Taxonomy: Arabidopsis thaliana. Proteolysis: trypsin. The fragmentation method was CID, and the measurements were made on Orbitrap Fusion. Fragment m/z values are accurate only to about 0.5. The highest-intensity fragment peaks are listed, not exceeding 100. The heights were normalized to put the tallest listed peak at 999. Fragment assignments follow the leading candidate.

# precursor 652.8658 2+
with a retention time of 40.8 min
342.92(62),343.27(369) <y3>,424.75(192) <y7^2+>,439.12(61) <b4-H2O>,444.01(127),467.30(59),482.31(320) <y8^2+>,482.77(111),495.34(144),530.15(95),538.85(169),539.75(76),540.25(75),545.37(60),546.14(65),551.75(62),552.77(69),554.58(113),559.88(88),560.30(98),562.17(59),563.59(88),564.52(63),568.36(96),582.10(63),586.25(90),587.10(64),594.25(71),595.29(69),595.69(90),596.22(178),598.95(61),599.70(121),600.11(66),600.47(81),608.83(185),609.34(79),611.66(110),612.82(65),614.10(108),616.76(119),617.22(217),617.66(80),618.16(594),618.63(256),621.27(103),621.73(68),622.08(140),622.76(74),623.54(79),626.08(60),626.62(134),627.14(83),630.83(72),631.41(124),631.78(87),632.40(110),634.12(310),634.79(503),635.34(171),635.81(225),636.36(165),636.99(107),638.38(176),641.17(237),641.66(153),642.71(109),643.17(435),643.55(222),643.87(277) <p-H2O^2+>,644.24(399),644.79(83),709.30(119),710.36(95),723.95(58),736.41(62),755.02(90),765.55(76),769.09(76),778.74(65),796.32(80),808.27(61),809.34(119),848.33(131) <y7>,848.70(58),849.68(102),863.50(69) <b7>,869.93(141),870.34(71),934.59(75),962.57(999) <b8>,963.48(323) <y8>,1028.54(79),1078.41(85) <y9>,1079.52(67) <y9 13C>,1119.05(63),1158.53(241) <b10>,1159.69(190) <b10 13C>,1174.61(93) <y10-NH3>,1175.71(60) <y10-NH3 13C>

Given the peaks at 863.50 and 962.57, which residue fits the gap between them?
The peaks are 99.07 apart, matching valine (V) with residue mass 99.07.

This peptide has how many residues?
It contains 11 residues.

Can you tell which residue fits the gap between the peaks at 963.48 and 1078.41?
A difference of 114.93 is observed; it matches aspartate (D), residue mass 115.03.

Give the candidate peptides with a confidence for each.
LLDDSRYVPVK - 0.99

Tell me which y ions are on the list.
y3, y7, y8 and y9.

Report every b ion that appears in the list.
b7, b8 and b10.